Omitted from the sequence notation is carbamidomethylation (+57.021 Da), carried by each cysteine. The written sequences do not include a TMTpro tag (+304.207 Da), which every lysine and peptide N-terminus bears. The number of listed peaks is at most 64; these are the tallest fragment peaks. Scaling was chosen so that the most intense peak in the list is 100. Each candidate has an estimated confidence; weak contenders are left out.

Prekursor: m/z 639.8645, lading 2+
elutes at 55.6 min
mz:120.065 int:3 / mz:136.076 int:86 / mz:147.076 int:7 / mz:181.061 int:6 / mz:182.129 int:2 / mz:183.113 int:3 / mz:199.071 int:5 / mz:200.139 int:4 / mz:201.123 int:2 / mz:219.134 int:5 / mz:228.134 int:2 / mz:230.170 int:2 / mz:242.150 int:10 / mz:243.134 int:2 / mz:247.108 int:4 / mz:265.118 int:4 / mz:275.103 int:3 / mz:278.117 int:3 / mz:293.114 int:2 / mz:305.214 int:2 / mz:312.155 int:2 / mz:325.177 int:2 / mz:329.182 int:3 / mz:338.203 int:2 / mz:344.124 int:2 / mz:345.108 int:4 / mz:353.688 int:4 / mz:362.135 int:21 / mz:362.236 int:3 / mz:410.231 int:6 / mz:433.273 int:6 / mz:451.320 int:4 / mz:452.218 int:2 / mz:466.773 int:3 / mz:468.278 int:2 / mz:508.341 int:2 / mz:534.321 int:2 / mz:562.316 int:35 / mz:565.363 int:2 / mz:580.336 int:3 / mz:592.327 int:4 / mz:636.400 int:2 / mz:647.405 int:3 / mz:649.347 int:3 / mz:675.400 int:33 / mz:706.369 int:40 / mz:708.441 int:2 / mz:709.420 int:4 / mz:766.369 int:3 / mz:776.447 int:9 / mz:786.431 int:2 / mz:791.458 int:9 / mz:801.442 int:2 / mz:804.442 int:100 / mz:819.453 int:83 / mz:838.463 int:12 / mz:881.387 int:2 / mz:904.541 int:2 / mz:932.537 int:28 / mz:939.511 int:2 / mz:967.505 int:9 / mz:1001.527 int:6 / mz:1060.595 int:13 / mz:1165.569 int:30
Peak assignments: y1 +T (120.065) | y2 +V (219.134) | b3 +TGE (592.327) | b4 +G (649.347) | b5 +G (706.369) | b6 +L (819.453) | b7 +L (932.537) | b8 +Q (1060.595) | y2-H2O (201.123) | y3-H2O (329.182) | b6-H2O (801.442) | a6 (791.458) | a7 (904.541) | internal GGL (228.134) | intact tag (305.214)
Possible identities:
1. TGEGGLLQVT: 99%
Mods: only the fixed ones | Formula: C49[13C]7H96N12[15N]2O19 | Theoretical neutral mass: 1277.7152 Da | Share of listed intensity explained: 30% | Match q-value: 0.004 | Species: Mus musculus | Neutral mass: 1277.714 Da | Specificity: one end was not made by the enzyme | Order not shown by the fragments: T1-E3

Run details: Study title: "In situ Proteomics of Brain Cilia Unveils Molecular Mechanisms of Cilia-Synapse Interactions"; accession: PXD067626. Derived from Mus musculus. The sample: extract: streptavidin-enriched biotinylated proteins; fraction: fraction 4. Proteins were cut into peptides with trypsin. Fragmented by HCD.